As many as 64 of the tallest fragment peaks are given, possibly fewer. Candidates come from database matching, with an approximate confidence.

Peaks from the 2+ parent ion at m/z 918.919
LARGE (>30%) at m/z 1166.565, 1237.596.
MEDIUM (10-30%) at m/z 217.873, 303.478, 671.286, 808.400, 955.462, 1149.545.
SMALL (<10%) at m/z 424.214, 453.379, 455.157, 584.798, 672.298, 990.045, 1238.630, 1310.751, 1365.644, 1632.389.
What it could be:
  GGGDGQQAPNFGQQAGGYK: 0.90
Modifications: none
Formula: C77H113N25O28
Cleavages seen: 6 of 18
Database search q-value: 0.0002
Fragment matches:
- 424.214: y4
- 808.400: y8
- 955.462: y9
- 1166.565: y11
- 1237.596: y12
- 1365.644: y13
- 671.286: b8
- 1149.545: y11-NH3
- 455.157: b6-NH3

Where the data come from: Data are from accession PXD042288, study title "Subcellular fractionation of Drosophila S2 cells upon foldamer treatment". Sampled organism(s): Drosophila melanogaster. The protease used was trypsin. Spectra from Q Exactive HF, fragmentation method HCD.